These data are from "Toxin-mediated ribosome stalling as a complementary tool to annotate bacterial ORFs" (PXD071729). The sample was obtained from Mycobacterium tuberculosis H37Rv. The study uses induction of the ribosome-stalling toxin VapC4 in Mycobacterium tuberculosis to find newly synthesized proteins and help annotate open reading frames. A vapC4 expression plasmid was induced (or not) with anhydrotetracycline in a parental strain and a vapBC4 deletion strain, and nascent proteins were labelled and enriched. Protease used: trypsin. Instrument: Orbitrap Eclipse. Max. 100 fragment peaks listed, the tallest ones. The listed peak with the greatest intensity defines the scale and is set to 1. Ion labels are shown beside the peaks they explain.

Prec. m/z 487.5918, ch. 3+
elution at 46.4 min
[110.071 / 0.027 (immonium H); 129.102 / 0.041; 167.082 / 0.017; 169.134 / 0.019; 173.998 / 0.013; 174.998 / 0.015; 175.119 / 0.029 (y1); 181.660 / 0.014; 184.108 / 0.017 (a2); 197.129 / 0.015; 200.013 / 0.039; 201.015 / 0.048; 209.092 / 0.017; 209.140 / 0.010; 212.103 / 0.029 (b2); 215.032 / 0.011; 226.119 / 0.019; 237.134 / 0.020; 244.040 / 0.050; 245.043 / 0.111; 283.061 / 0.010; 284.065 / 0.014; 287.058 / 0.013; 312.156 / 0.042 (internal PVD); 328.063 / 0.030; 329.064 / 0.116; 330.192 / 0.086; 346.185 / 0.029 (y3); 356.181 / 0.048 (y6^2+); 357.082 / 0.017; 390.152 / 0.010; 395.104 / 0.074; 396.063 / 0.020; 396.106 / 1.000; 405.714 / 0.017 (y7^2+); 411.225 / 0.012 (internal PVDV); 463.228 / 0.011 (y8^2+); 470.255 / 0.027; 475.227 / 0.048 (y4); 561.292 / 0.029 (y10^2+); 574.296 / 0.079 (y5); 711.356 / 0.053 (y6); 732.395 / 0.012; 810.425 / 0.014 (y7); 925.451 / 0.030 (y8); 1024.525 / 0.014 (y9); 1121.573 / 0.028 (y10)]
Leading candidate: PNKPVDVHVEGNR 99%
PTMs: none
Molecular formula: C62H101N21O20
Bonds covered: 10 of 12
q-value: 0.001
Taxon: Mycobacterium tuberculosis
Neutral mass: 1459.754 Da
Peptide ends: one end was not made by the enzyme